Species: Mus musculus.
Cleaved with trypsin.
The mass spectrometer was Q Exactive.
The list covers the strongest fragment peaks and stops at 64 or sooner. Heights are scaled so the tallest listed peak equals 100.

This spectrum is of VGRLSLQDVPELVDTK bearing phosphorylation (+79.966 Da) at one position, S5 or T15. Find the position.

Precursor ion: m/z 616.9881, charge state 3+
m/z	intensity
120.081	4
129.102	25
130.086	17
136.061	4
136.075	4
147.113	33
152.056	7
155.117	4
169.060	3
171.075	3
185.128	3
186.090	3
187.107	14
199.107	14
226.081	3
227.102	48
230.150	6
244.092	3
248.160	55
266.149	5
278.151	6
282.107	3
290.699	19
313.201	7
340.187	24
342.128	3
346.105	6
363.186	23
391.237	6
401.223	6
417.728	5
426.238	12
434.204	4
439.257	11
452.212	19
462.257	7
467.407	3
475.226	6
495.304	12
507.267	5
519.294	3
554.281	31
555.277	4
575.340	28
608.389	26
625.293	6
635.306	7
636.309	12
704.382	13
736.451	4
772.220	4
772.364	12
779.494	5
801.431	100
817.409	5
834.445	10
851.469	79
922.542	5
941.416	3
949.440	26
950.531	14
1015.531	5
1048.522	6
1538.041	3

Fits S5, not T15: y5 at 575.340, y7 at 801.431 and b8 at 949.440. Result: site S5, VGRLS[Phospho]LQDVPELVDTK.

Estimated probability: 99%
Identified fragments:
y1 147.113
y2 248.160
y3 363.186
y4 462.257
y5 575.340
y6 704.382
y7 801.431
y7^2 401.223
y9 1015.531
b3 313.201
b8 949.440
b8^2 475.226
b9 1048.522
y1-NH3 130.086
y2-H2O 230.150
b5-H3PO4 495.304
b6-H3PO4 608.389
b7-H3PO4 736.451
b7-NH3 817.409
b8-H3PO4 851.469
b8-H3PO4^2 426.238
b9-H3PO4 950.531
a2 129.102
internal PE-CO 199.107
internal PE 227.102
internal QD 244.092
internal PEL 340.187
internal VPEL 439.257
internal PELVD 554.281